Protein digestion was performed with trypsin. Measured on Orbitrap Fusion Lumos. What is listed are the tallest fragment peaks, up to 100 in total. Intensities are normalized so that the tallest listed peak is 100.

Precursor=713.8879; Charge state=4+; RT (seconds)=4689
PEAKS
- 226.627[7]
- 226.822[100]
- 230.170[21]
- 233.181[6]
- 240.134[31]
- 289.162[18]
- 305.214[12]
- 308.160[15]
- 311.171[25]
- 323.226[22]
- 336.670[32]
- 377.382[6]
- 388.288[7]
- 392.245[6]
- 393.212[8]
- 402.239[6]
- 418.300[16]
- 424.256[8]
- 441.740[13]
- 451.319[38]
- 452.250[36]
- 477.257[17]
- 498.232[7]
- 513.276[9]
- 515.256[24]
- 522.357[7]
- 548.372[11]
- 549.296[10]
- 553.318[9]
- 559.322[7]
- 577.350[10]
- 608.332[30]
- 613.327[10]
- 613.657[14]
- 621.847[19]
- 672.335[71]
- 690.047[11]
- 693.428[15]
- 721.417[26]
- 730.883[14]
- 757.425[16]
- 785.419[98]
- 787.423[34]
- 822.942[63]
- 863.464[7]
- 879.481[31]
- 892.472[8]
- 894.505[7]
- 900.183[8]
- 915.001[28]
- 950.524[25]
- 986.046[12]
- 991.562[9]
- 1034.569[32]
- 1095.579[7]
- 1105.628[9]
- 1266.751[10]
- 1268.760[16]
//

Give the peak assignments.
289.16 = y2, 515.26 = y4, 1105.63 = y7, 553.32 = y7++, 621.85 = y8++, 730.88 = y9++, 787.42 = y10++, 822.94 = y11++, 879.48 = y12++, 915.00 = y13++, 950.52 = y14++, 986.05 = y15++, 1034.57 = y16++, 690.05 = y16+++, 452.25 = b1, 672.34 = b3, 785.42 = b4, 1095.58 = b8, 498.23 = y4-NH3, 608.33 = b3-CH4SO, 721.42 = b4-CH4SO, 424.26 = a1, 757.43 = a4, 240.13 = PAA internal, 311.17 = PAAA internal, 305.21 = intact tag

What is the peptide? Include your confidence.
[+304.2071]-M[+15.9949]YGLPAAAIAIW[+31.9898]HSAK[+304.2071]PENR
ID confidence: fairly confident
Close rivals: none in contention

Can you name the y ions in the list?
y2, y4, y7, y8, y9, y10, y11, y12, y13, y14, y15 and y16.

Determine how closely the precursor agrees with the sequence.
By calculation the m/z is 713.8898, which means an error of -2.6 ppm.